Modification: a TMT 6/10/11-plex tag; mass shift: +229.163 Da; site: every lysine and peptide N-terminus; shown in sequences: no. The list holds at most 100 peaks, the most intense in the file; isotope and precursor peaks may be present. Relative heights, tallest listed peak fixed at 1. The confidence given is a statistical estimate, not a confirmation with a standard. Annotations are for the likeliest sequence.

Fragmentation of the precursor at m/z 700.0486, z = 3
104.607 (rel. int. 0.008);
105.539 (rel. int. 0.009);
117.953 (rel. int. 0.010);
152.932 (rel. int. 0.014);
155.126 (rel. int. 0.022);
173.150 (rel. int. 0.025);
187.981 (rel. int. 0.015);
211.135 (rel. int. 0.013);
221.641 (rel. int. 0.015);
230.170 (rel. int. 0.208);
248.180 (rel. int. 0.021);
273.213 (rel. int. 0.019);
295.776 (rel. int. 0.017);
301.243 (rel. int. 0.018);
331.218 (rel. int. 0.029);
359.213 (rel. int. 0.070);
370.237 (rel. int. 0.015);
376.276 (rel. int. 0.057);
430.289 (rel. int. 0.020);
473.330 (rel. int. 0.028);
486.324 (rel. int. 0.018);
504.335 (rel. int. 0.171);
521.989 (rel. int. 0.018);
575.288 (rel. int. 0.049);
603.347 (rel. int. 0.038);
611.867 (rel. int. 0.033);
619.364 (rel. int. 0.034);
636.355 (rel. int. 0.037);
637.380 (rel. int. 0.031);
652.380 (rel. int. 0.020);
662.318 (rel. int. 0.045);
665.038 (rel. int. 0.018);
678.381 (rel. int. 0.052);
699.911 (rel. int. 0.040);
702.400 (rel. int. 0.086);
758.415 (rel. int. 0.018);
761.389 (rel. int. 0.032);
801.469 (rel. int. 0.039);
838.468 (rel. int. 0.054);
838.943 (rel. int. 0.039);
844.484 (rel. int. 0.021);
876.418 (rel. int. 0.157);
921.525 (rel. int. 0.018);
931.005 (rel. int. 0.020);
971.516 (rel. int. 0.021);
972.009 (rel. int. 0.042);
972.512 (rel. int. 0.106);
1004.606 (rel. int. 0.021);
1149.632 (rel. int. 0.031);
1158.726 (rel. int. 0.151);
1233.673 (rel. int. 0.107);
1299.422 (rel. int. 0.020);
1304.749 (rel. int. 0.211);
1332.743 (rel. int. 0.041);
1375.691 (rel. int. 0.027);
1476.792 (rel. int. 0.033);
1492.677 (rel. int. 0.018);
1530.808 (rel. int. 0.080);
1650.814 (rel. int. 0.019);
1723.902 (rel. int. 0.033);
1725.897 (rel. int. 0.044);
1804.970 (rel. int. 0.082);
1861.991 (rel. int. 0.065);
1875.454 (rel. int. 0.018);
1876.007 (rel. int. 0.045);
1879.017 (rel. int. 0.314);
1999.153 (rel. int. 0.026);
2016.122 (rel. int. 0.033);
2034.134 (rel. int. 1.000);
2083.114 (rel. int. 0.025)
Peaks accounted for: 230.170 tag ion; 331.218 a1; 359.213 b1; 376.276 y1; 486.324 y2-18; 504.335 y2; 575.288 b3; 603.347 y6-17^2+; 611.867 y6^2+; 619.364 y3; 662.318 b4; 702.400 y4-64; 761.389 b5; 801.469 y5-64; 876.418 b6; 1158.726 y6-64; 1233.673 b7; 1304.749 a8; 1332.743 b8; 1530.808 b10-64
Suggested sequence: ESESVDKVM(+15.99)DQK (prob. 99%)
Molecular formula: C80[13C]12H155N18[15N]3O31S | Mass error: +0.4 ppm | Intensity explained: 38% | Neutral mass: 2097.124 Da

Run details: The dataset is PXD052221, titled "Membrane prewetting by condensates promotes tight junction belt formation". The sample under study is from Canis lupus familiaris. Conditions of this sample: strain: MDCK-II. Proteolytic enzyme: trypsin. The instrument was Orbitrap Fusion Lumos.